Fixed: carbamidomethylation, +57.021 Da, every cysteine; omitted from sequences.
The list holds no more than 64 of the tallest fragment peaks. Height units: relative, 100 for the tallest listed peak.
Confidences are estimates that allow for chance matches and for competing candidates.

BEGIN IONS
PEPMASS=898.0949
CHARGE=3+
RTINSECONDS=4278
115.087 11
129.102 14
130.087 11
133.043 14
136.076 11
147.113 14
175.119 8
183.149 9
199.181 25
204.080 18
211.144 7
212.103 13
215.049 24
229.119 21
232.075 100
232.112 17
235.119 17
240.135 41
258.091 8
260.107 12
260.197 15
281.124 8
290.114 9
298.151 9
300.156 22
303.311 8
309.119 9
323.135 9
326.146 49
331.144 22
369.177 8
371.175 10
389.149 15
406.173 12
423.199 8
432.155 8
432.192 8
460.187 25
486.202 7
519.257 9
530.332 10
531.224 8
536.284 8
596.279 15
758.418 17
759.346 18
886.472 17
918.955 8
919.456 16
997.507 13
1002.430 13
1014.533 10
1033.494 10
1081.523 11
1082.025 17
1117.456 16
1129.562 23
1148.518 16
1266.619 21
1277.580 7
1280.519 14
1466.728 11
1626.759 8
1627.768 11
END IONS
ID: ACVEAPGGNPICSLHDQGAGGNGNVLK
How sure: almost certain, 99%
Other possibilities: none close
PTMs: only the fixed ones
Calculated monoisotopic mass: 2691.2493 Da
Intensity explained: 58%
Bond coverage: 15 of 26
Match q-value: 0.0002
Protein match: Phosphoribosylformylglycinamidine synthase (Pfas, Q5SUR0)
Location: 501-527
Order not shown by the fragments: A1-C2, P6-N9, P10-I11, S13-L14, G18-A19, G20-N22, G23-V25
Ion assignments: 147.113 = y1, 260.197 = y2, 530.332 = y5, 758.418 = y8, 886.472 = y10, 1014.533 = y11, 1129.562 = y12, 1266.619 = y13, 1466.728 = y15, 1626.759 = y16, 918.955 = y18^2, 1081.523 = y22^2, 232.075 = b2, 331.144 = b3, 460.187 = b4, 531.224 = b5, 129.102 = y1-H2O, 130.087 = y1-NH3, 997.507 = y11-NH3, 204.080 = a2, 432.192 = a4, 212.103 = int(PGG), 300.156 = int(VEA), 326.146 = int(PGGN), 371.175 = int(PIC), 389.149 = int(CVE), 423.199 = int(PGGNP), 536.284 = int(PGGNPI), 133.043 = immonium C(cam), 919.456 = y18^2+i, 1082.025 = y22^2+i, 1627.768 = y16+i

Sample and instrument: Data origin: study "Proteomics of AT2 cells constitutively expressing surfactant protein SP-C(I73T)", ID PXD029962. The sample was obtained from Mus musculus. Sample conditions: strain: C57BL/6J; material: isolated lung alveolar type 2 cells; genotype: Sftpc I73T knock-in with Emc3 deletion in AT2 cells (I73T/CreERT;Emc3 flox/flox). Proteolysis: trypsin. The instrument was Q Exactive HF, and the fragmentation method was HCD.